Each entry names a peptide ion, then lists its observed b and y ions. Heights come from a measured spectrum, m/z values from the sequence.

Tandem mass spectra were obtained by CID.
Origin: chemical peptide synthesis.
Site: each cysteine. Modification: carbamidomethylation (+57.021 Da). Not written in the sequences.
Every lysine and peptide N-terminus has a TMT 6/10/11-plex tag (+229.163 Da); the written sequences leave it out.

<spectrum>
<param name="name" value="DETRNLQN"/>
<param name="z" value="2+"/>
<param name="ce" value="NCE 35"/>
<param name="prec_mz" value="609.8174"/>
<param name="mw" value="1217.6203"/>
<productMz>261.119 345.197 366.198 423.219 474.240 479.761 488.246 543.791 575.287 644.347 731.389 745.395 845.431 874.438 958.516 1086.574</productMz>
<rel_int>2 24 6 13 34 8 6 100 8 2 5 28 1 15 2 2</rel_int>
<assignment>"y2" "b1" "b4^2" "b5^2" "b2" "b6^2" "y4" "b7^2" "b3" "y5" "b4" "y6" "b5" "y7" "b6" "b7"</assignment>
</spectrum>

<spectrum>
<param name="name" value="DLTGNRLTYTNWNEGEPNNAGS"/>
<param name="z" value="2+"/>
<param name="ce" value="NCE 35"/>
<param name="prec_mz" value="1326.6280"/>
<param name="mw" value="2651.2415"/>
<productMz>458.281 559.329 616.350 688.290 730.393 739.894 745.311 832.933 874.354 886.494 889.955 954.476 961.935 982.987 988.397 999.578 1047.467 1096.035 1100.626 1153.056 1154.533 1174.476 1210.077 1245.596 1263.689 1274.107 1288.519 1364.737 1389.567 1478.780 1552.630 1664.859 1778.902 1907.945 1922.863 1964.966</productMz>
<rel_int>4 41 3 1 7 4 4 4 4 12 11 34 2 13 5 10 100 7 15 18 2 6 35 30 25 44 3 13 2 24 2 21 17 28 3 9</rel_int>
<assignment>"b2" "b3" "b4" "y7" "b5" "b11^2" "y8" "b12^2" "y9" "b6" "b13^2" "b14^2" "y17^2" "b15^2" "y10" "b7" "y19^2" "b17^2" "b8" "b18^2" "y21^2" "y11" "b19^2" "b20^2" "b9" "b21^2" "y12" "b10" "y13" "b11" "y14" "b12" "b13" "b14" "y17" "b15"</assignment>
</spectrum>

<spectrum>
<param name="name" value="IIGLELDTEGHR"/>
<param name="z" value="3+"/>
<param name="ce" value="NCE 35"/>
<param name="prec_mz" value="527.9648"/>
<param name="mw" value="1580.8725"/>
<productMz>175.119 185.103 300.148 312.178 343.254 357.662 369.199 414.204 456.338 478.725 498.242 513.360 599.290 626.444 704.388 714.317 755.486 827.401 868.570 956.443 983.597 1084.645 1270.709</productMz>
<rel_int>4 1 19 7 5 12 35 28 7 7 25 31 44 46 15 61 100 19 10 3 12 1 1</rel_int>
<assignment>"y1" "y3^2" "y5^2" "y2" "b1" "y6^2" "y3" "y7^2" "b2" "y8^2" "y4" "b3" "y5" "b4" "b11^2" "y6" "b5" "y7" "b6" "y8" "b7" "b8" "b10"</assignment>
</spectrum>

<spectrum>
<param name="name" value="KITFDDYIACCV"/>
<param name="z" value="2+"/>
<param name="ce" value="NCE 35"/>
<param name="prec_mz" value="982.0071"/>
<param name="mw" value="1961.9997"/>
<productMz>278.117 438.148 509.185 587.428 589.845 622.269 671.376 700.512 727.918 763.437 785.332 801.560 843.452 900.359 923.468 948.628 1063.655 1162.454 1178.682 1263.502 1341.745 1454.830 1525.867 1685.897</productMz>
<rel_int>2 14 7 13 100 4 60 9 59 62 10 7 49 5 39 9 36 1 44 1 24 44 38 6</rel_int>
<assignment>"y2" "y3" "y4" "b1" "b6^2" "y5" "b7^2" "b2" "b8^2" "b9^2" "y6" "b3" "b10^2" "y7" "b11^2" "b4" "b5" "y9" "b6" "y10" "b7" "b8" "b9" "b10"</assignment>
</spectrum>